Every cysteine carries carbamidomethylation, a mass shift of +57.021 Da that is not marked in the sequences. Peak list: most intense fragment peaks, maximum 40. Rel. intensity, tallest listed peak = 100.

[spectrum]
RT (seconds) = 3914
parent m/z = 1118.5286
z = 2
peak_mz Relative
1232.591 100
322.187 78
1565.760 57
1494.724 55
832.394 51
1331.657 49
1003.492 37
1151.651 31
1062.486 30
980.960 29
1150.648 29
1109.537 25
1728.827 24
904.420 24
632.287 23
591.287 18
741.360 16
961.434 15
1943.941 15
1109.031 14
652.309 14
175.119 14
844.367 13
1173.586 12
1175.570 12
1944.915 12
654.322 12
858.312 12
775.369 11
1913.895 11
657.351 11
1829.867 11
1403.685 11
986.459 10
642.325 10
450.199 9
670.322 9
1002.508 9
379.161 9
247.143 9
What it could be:
1) KYNTYAYVGLTEGPSPGDFR picked at isotope +1 [strong]
Bonds covered: 14 of 19; Order not shown by the fragments: K1-N3, P14-S15, P16-D18
Fragment annotation: y1 = 175.119, y2 = 322.187, y5 = 591.287, y7 = 775.369, y8 = 832.394, y9 = 961.434, y10 = 1062.486, y11 = 1175.570, y12 = 1232.591, y13 = 1331.657, y14 = 1494.724, y15 = 1565.760, y16 = 1728.827, y17 = 1829.867, b5 = 670.322, b6 = 741.360, b7 = 904.420, b8 = 1003.492, b10 = 1173.586, b12 = 1403.685, b18 = 1913.895, b5-H2O = 652.309, b8-NH3 = 986.459, a5 = 642.325, p-H2O++ = 1109.031, p-NH3++ = 1109.537, internal-YNT = 379.161, internal-NTYA = 450.199

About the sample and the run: Sample from Homo sapiens. Experimental condition: material: lung tissue; clinical group: lung adenocarcinoma tumor; method: nanoLC-MS/MS, Q Exactive Plus, data-dependent, label-free. Protein digestion was performed with trypsin. Frag. method: HCD.